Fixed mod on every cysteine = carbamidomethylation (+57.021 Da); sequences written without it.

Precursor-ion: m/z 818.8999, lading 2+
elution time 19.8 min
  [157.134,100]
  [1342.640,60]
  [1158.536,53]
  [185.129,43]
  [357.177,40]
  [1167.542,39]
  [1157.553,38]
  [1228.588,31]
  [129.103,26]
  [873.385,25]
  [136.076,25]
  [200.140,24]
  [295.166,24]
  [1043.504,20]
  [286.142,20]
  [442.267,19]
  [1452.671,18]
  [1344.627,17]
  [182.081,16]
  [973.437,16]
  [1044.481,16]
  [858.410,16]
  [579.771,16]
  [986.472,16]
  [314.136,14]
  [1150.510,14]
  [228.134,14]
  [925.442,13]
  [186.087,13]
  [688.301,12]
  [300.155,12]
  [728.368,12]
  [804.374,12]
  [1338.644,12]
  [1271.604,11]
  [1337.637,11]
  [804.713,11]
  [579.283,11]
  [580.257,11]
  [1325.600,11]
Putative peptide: AIDGINQRSSDANLY (confident, 99%)
Modifications: none
Formula: C68H109N21O26
Error: -0.0 ppm
Order not shown by the fragments: A1-I2, N6-Q7, R8-D11
What each peak is: a(2) at 157.134; b(13) at 1342.640; b(2) at 185.129; b(4) at 357.177; y(10) at 1167.542; b(11) at 1157.553; b(12) at 1228.588; imm. Y at 136.076; int(IN-CO) at 200.140; y(2) at 295.166; int(IDG) at 286.142; y(13) at 1452.671; y(1) at 182.081; y(10)-NH3 at 1150.510; int(IN) at 228.134; y(8) at 925.442; int(AN) at 186.087; b(3) at 300.155; b(14)²⁺ at 728.368; y(12) isotope at 1338.644; y(12) at 1337.637; b(11)²⁺ at 579.283; b(13)-NH3 at 1325.600

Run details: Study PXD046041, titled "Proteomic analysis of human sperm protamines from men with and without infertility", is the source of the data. The sample is from Homo sapiens. Sample conditions: material: sperm; extract: acid-extracted protamines, gel bands of protamine 1 and 2. Proteins were cut into peptides with chymotrypsin. Instrument for these spectra: Orbitrap Fusion Lumos.